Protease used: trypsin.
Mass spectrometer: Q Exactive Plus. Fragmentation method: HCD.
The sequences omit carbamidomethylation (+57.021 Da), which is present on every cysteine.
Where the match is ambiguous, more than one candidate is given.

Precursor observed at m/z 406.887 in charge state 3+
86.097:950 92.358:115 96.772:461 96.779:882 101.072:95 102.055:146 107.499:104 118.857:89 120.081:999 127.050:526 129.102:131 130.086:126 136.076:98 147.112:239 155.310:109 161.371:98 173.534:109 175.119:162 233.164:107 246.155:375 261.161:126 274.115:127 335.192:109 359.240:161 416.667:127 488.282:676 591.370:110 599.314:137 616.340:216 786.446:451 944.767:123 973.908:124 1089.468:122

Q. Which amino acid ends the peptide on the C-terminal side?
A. Arginine (R).

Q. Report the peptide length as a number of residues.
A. Residues: 11.

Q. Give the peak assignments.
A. 175.12 [y1] | 246.16 [y2] | 359.24 [y3] | 488.28 [y4] | 616.34 [y5] | 786.45 [y7] | 599.31 [y5-17] | 233.16 [internal-FL-28] | 261.16 [internal-FL] | 86.10 [imm(L/I)] | 101.07 [imm(Q)] | 102.06 [imm(E)] | 120.08 [imm(F)]

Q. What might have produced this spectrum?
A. GDFLAVQEIAR (confidence 0.99)

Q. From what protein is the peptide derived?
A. 2-isopropylmalate synthase (leuA, P94565, Bacillus subtilis), residues 52 to 62.